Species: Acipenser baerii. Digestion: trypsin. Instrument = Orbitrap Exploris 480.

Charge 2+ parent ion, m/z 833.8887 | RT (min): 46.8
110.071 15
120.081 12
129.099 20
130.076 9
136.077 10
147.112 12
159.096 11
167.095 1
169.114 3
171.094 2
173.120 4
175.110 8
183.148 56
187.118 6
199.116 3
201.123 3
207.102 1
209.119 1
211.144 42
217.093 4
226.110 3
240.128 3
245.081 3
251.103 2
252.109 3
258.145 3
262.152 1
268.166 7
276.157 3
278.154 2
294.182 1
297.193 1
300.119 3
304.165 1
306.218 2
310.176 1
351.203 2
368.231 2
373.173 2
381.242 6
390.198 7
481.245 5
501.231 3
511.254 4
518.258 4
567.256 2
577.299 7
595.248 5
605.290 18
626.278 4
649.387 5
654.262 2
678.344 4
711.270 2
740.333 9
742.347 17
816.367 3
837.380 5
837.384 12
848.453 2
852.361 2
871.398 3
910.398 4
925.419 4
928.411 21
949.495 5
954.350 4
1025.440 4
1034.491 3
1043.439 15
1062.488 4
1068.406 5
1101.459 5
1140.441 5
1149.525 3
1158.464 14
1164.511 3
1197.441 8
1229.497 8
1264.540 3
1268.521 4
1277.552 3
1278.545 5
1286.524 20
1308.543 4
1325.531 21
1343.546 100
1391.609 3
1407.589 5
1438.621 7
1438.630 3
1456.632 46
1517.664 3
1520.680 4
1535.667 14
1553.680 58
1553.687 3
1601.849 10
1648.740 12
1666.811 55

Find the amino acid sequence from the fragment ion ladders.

Neutral mass 1665.763 Da (precursor m/z 833.8887, 2+).

From the C-terminus, the y series, with water plus one proton (19.018) as its origin:
y1 147.112: +128.094 = K
y2 276.157: +129.045 = E
y3 390.198: +114.041 = N
y4 518.258: +128.060 = Q
y5 605.290: +87.032 = S
y6 742.347: +137.057 = H
y7 871.398: +129.051 = E
y8 928.411: +57.013 = G
y9 1043.439: +115.028 = D
y10 1158.464: +115.025 = D
y11 1229.497: +71.033 = A
y12 1286.524: +57.027 = G
y13 1343.546: +57.022 = G
y14 1456.632: +113.086 = L/I
y15 1553.680: +97.048 = P
Spacing between the final y ion and MH+: 113.09 = L/I

The b series is read from the N-terminus and starts from a proton (1.007):
b2 211.144: +210.137 = a mass that would fit L/I + P
b4 381.242: +170.098 = a mass that would fit A + V, or G + L/I
b? 925.419: +544.177 = a gap, left open
b? 1062.488: +137.069 = H
b? 1149.525: +87.037 = S
b? 1391.609: +242.084 = a mass that would fit N + Q
Gap between the last b ion and the whole peptide (MH+, less water): 257.15 = a mass that would fit E + K, or R + T

With a calculated mass of 1665.759 Da, LPIGGADDGEHSQNEK is the matched peptide. The ladders do not distinguish L from I.

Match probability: 0.99
Marked peaks: y1 (147.11) | y2 (276.16) | y3 (390.20) | y4 (518.26) | y5 (605.29) | y6 (742.35) | y7 (871.40) | y8 (928.41) | y9 (1043.44) | y10 (1158.46) | y11 (1229.50) | y12 (1286.52) | y13 (1343.55) | y14 (1456.63) | y15 (1553.68) | b2 (211.14) | b4 (381.24) | b10 (925.42) | b11 (1062.49) | b12 (1149.53) | b13 (1277.55) | b14 (1391.61) | b15 (1520.68) | y2-H2O (258.15) | y3-NH3 (373.17) | y4-NH3 (501.23) | y8-H2O (910.40) | y9-H2O (1025.44) | y10-H2O (1140.44) | y12-H2O (1268.52) | y13-H2O (1325.53) | y14-H2O (1438.62) | y15-H2O (1535.67) | b3-H2O (306.22) | a2 (183.15) | a11 (1034.49) | PIG internal (268.17) | PIGGAD internal (511.25) | immonium H (110.07)